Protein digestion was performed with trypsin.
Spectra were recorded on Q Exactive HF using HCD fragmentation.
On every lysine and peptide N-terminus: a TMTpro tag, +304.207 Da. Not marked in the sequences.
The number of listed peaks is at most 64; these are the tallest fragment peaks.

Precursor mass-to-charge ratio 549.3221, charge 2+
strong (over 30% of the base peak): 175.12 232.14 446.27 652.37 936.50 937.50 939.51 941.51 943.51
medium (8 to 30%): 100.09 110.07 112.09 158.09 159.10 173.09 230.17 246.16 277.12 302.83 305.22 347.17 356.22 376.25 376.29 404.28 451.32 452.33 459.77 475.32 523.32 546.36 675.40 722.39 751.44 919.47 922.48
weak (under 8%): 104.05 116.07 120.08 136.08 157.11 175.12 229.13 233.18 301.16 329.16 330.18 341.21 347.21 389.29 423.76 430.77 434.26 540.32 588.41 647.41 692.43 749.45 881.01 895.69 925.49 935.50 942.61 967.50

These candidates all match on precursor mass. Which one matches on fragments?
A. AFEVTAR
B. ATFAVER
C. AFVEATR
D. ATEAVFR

A; AFEVTAR. Matched b and y ions: 9 for A, 3 for B, 6 for C and 3 for D.

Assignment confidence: 0.98
Interpreted peaks: 175.12 [y1] | 246.16 [y2] | 347.21 [y3] | 446.27 [y4] | 722.39 [y6] | 376.25 [b1] | 523.32 [b2] | 652.37 [b3] | 751.44 [b4] | 157.11 [y1-H2O] | 158.09 [y1-NH3] | 229.13 [y2-NH3] | 330.18 [y3-NH3] | 540.32 [p-H2O^2] | 112.09 [immonium R-NH3] | 120.08 [immonium F] | 305.22 [intact tag]